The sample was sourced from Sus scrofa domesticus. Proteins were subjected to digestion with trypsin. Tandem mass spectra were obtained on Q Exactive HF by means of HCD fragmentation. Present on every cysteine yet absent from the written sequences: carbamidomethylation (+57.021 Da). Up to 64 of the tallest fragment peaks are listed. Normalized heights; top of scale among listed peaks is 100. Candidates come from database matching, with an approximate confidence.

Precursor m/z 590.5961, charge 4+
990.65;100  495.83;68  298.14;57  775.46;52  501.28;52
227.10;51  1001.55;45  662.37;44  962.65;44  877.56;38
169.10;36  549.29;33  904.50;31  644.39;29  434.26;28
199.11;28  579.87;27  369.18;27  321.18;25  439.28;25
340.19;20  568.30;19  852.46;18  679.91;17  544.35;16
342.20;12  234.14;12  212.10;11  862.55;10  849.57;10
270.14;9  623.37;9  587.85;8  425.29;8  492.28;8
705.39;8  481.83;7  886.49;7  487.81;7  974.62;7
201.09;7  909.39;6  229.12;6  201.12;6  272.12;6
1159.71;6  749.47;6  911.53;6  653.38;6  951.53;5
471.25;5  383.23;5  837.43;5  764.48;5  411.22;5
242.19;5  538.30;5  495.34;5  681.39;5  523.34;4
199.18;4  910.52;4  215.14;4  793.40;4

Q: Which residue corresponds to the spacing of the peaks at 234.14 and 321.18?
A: That is a gap of 87.04, so it matches serine (S) (residue mass 87.03).

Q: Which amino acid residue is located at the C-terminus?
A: Lysine (K).

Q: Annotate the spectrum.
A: 234.14 -> y2 +SK, 321.18 -> y3 +S, 434.26 -> y4 +I, 549.29 -> y5 +D, 662.37 -> y6 +I, 775.46 -> y7 +I, 904.50 -> y8 +E, 1001.55 -> y9 +P, 501.28 -> y9^2, 495.34 -> b4, 764.48 -> b7 +PTA, 877.56 -> b8 +L, 439.28 -> b8^2, 990.65 -> b9 +I, 495.83 -> b9^2, 544.35 -> b10^2 +P, 579.87 -> b11^2 +A, 644.39 -> b12^2 +E, 679.91 -> b13^2 +A, 886.49 -> y8-H2O, 492.28 -> y9-H2O^2, 849.57 -> a8, 962.65 -> a9, 169.10 -> int PA, 199.11 -> int PT, 201.09 -> int AE, 201.12 -> int IS, 227.10 -> int PE, 229.12 -> int ID, 270.14 -> int PTA, 272.12 -> int AEA, 298.14 -> int PAE, 340.19 -> int PEI, 342.20 -> int IID, 369.18 -> int PAEA, 383.23 -> int PTAL, 411.22 -> int IPAE, 471.25 -> int EIID, 568.30 -> int PEIID, 681.39 -> int PEIIDI

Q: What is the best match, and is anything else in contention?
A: KPLRPTALIPAEAPEIIDISSK 99%

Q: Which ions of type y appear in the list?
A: y2, y3, y4, y5, y6, y7, y8 and y9.

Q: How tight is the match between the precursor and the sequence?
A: The error is +1.3 ppm, given a calculated m/z of 590.5953.

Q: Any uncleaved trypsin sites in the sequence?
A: No missed sites.

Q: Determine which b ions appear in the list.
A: b4, b7, b8, b9, b10, b11, b12 and b13.